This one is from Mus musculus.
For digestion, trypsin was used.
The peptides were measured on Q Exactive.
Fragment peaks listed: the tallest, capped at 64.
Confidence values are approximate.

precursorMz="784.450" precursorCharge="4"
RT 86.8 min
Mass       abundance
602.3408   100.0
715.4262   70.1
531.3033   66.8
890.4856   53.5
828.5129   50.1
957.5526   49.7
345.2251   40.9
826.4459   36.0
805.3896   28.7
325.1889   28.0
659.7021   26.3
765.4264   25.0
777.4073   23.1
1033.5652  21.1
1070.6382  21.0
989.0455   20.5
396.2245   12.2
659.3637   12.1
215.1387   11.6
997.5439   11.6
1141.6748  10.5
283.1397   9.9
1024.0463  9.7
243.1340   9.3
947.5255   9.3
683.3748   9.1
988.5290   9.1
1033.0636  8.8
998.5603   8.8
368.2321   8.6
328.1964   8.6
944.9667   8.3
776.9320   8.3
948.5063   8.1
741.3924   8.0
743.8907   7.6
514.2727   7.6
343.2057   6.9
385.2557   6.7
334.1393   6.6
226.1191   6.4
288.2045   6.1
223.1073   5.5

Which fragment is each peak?
215.1387 -> internal LT, 226.1191 -> internal PQ, 243.1340 -> internal IE, 283.1397 -> b3, 288.2045 -> y2, 325.1889 -> internal PNL, 328.1964 -> y3-NH3, 345.2251 -> y3, 368.2321 -> a4, 396.2245 -> b4, 514.2727 -> y4-NH3, 531.3033 -> y4, 602.3408 -> y5, 715.4262 -> y6, 741.3924 -> b7-CH4SO, 776.9320 -> b14++, 805.3896 -> b7, 826.4459 -> b15++, 828.5129 -> y7, 890.4856 -> b16++, 957.5526 -> y8, 988.5290 -> b18-H2O++, 989.0455 -> b18-NH3++, 997.5439 -> b18++, 1024.0463 -> b19-H2O++, 1033.0636 -> b19++, 1033.5652 -> b19++ isotope, 1070.6382 -> y9, 1141.6748 -> y10

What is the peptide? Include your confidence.
APNLYM(ox)VPQGIRPVVQLTAIEILAWGLR (99%)